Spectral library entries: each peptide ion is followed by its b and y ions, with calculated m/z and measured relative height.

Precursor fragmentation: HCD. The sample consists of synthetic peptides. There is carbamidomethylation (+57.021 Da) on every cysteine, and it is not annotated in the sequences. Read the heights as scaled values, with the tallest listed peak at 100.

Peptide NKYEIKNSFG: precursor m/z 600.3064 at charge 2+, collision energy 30
223.11	30	y2
243.15	71	b2
310.14	6	y3
333.18	6	y6++
406.21	58	b3
424.18	6	y4
445.74	3	b7++
489.26	9	b8++
535.25	32	b4
543.28	39	y9++
552.28	55	y5
562.79	8	b9++
648.34	46	b5
665.36	42	y6
794.40	51	y7
890.47	6	b7
957.47	100	y8
977.51	7	b8

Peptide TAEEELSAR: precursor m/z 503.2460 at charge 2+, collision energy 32
173.09	60	b2
175.12	8	y1
246.16	7	y2
302.13	11	b3
333.19	32	y3
431.18	2	b4
446.27	31	y4
575.31	38	y5
704.36	62	y6
833.40	100	y7
904.44	14	y8

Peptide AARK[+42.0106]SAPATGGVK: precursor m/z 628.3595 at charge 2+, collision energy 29
147.11	95	y1
246.18	26	y2
299.18	10	b3
303.20	19	y3
360.22	37	y4
461.27	33	y5
505.77	66	b11++
556.32	10	b5
557.32	11	y11++
627.36	66	b6
629.36	51	y7
700.40	8	y8
787.43	19	y9
795.45	33	b8
896.49	29	b9
953.52	20	b10
957.54	20	y10
1010.54	100	b11
1109.61	95	b12

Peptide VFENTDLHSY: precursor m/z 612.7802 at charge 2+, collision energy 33
182.08	57	y1
247.14	83	b2
269.11	14	y2
376.19	7	b3
406.17	100	y3
490.23	4	b4
519.26	34	y4
522.24	4	b9++
563.25	10	y9++
634.28	24	y5
735.33	30	y6
849.37	67	y7
978.42	99	y8
1043.48	65	b9
1125.48	28	y9

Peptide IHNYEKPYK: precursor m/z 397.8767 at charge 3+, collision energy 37
147.11	68	y1
204.12	13	y3++
251.15	83	b2
310.18	82	y2
365.19	47	b3
407.23	100	y3
528.26	9	b4
535.32	13	y4
539.77	3	y8++
657.30	5	b5
664.37	4	y5
827.43	6	y6
941.47	5	y7

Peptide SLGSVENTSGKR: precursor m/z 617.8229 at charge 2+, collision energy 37
175.12	26	y1
201.12	50	b2
258.14	21	b3
303.21	2	y2
331.68	2	y6++
345.18	9	b4
360.24	7	y3
396.20	5	y7++
445.74	7	y8++
447.27	15	y4
489.25	7	y9++
517.76	17	y10++
548.32	19	y5
574.31	4	y11++
662.36	50	y6
791.40	83	y7
890.47	32	y8
977.50	19	y9
1034.52	100	y10

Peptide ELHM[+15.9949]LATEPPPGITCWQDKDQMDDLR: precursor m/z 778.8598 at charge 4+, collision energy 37
175.12	30	y1
243.13	4	b2
288.20	100	y2
380.19	26	b3
403.23	16	y3
406.70	4	b7++
510.74	4	y8++
518.26	4	y4
527.23	15	b4
640.31	19	b5
649.30	12	y5
659.96	5	y16+++
692.32	13	y17+++
711.35	16	b6
725.33	9	y11++
777.36	26	y6
805.34	5	y12++
812.40	9	b7
832.39	3	b15++
855.86	10	y13++
892.38	16	y7
940.92	6	y15++
941.44	18	b8
989.46	31	b17++
1020.48	13	y8
1037.97	16	y17++
1038.49	17	b9
1086.50	7	y18++
1135.50	10	y9
1201.54	5	y20++
1263.56	5	y10
1449.64	5	y11
1609.67	3	y12

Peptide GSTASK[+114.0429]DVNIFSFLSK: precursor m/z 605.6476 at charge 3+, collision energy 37
145.06	8	b2
147.11	14	y1
234.14	46	y2
246.11	3	b3
317.15	3	b4
347.23	29	y3
364.70	2	y6++
494.30	24	y4
544.27	6	b10++
581.33	56	y5
646.32	5	b6
706.38	2	y11++
728.40	100	y6
761.34	7	b7
785.42	2	y13++
841.48	23	y7
860.41	6	b8
955.52	20	y8
974.45	9	b9
1054.59	5	y9
1169.62	9	y10

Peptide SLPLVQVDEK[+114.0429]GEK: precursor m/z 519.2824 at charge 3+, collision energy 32
147.11	12	y1
201.12	41	b2
276.16	4	y2
288.16	1	y4++
333.18	24	y3
352.68	2	y5++
410.20	2	y6++
459.73	2	y7++
523.76	3	y8++
573.29	14	y9++
575.31	23	y4
612.34	3	b10++
629.84	6	y10++
640.85	2	b11++
678.36	100	y11++
704.36	25	y5
705.37	8	b12++
819.38	52	y6
918.45	47	y7
1046.51	42	y8
1145.58	48	y9
1258.66	8	y10

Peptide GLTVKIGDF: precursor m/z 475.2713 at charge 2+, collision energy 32
166.09	38	y1
171.11	38	b2
272.16	19	b3
281.11	11	y2
371.23	3	b4
390.22	5	y7++
392.73	6	b8++
451.22	12	y4
499.32	8	b5
579.31	100	y5
678.38	41	y6
779.43	70	y7
784.46	6	b8

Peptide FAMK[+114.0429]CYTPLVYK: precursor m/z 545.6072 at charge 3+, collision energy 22
147.11	3	y1
219.11	15	b2
296.65	1	b4++
310.19	22	y5++
350.15	4	b3
360.72	6	y6++
376.66	7	b5++
409.24	3	y3
442.25	2	y7++
458.20	8	b6++
508.72	33	b7++
592.29	3	b4
619.38	100	y5
643.33	9	y9++
708.85	38	y10++
720.43	25	y6
744.37	13	y11++
752.32	6	b5
883.49	11	y7
915.39	6	b6
1016.43	9	b7
1043.52	3	y8